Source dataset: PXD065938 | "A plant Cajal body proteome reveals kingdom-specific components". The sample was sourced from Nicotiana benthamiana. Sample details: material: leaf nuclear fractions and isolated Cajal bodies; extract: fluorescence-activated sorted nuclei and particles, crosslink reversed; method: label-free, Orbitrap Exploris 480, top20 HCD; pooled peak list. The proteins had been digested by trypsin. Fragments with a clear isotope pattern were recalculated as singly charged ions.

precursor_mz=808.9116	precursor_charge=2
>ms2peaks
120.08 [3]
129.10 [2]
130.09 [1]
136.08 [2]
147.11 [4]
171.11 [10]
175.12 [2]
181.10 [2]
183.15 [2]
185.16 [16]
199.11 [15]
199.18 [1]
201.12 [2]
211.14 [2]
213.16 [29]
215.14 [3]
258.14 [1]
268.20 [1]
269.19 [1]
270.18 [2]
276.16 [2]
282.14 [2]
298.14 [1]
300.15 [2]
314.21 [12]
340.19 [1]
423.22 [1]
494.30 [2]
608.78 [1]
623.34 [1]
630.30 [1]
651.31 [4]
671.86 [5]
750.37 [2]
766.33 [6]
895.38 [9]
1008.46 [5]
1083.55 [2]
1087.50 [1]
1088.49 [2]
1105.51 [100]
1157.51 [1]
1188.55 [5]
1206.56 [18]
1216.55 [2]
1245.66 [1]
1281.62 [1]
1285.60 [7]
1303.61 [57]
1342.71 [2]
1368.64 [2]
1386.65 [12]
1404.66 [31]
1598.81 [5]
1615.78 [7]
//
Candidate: VLTPTPLEDNNFEK, 99%
Mods: none
Monoisotopic mass: 1615.8094 Da
Precursor mass error: -0.4 ppm
Intensity explained: 90%
Backbone bonds with an ion: 11 of 13
Measured neutral mass: 1615.809 Da
Fragment ions:
147.11	y1
276.16	y2
423.22	y3
651.31	y5
766.33	y6
895.38	y7
1008.46	y8
1105.51	y9
1206.56	y10
1303.61	y11
1404.66	y12
213.16	b2
314.21	b3
129.10	y1-H2O
130.09	y1-NH3
258.14	y2-H2O
1087.50	y9-H2O
1088.49	y9-NH3
1188.55	y10-H2O
1285.60	y11-H2O
1386.65	y12-H2O
750.37	y13-H2O²⁺
494.30	b5-H2O
185.16	a2
171.11	internal TP-CO
181.10	internal TP-H2O
183.15	internal PL-CO
199.11	internal TP
211.14	internal PL
215.14	internal LT
282.14	internal TPT-H2O
300.15	internal TPT
340.19	internal PLE
120.08	Imm-F